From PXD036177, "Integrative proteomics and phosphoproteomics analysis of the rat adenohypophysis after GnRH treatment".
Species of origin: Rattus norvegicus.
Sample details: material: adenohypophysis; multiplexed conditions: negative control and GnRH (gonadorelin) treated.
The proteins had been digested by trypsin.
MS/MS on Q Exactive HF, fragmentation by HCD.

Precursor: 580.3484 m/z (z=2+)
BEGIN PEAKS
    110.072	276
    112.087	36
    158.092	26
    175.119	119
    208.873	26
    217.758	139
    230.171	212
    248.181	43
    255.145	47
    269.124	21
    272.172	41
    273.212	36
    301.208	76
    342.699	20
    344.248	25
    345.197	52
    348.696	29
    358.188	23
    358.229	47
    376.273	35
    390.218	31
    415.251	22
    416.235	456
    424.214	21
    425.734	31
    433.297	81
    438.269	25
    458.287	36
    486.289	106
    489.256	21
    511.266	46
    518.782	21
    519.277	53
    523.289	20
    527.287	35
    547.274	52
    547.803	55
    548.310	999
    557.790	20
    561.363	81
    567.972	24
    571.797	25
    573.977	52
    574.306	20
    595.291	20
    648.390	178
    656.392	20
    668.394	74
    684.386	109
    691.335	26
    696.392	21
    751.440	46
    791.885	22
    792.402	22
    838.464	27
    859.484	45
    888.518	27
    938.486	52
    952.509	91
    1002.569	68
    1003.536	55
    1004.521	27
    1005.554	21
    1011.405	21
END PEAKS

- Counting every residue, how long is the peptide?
  Peptide length = 8 residues.

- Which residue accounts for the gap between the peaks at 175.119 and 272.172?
  The observed gap, 97.053, agrees with the residue mass of proline (P), 97.053.

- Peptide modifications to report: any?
  Yes, it carries a TMT 6/10/11-plex tag on the N-terminus.

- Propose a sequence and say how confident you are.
  [TMT6plex]-AHVTLHPR, 95%

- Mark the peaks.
  imm. H at 110.072, intact tag at 230.171, y1 at 175.119, b1 at 301.208, y2-NH3 at 255.145, y7 at 859.484, y2 at 272.172, a1 at 273.212, imm. R-NH3 at 112.087, b6 at 888.518, y1-NH3 at 158.092, b2 at 438.269

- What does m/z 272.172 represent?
  That's y2 at m/z 272.172, in other words the last 2 residues (PR), charge 1+.